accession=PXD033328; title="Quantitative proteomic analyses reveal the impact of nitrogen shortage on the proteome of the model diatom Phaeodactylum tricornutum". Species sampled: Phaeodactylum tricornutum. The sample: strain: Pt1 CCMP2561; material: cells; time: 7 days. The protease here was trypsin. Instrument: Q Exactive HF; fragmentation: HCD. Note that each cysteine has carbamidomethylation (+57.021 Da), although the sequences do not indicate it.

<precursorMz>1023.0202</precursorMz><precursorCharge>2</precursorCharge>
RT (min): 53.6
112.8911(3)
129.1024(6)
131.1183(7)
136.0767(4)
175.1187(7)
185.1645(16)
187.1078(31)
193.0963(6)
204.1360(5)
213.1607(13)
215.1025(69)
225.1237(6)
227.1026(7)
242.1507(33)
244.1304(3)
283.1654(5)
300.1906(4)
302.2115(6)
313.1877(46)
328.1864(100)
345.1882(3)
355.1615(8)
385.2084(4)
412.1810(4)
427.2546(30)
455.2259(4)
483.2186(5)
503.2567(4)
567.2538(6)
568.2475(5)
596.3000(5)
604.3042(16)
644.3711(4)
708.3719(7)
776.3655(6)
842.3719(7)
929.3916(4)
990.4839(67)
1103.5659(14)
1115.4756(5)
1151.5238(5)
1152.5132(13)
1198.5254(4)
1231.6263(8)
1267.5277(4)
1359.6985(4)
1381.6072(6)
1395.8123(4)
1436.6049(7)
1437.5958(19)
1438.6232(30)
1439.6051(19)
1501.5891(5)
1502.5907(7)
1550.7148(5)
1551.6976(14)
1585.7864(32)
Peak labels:
175.1187,y1
604.3042,y6
990.4839,y10
1103.5659,y11
1231.6263,y13
1359.6985,y14
1585.7864,y16
242.1507,b2
313.1877,b3
225.1237,b2-NH3
355.1615,int. PEQ
412.1810,int. PEQG
483.2186,int. PEQGA
596.3000,int. PEQGAL
Likeliest peptide: LQAFPEQGALPSTTPSSASR
Conf.: 90%
Close rivals: none
Molecular formula: C88H141N25O31; Calculated monoisotopic mass: 2044.0225 Da; Error: +1.6 ppm; Matched intensity: 33%; Protein: Uncharacterized protein (PTTT1_LOCUS23341, A0A8J9SM49); Protein positions: 104-123; Precursor neutral mass: 2044.026 Da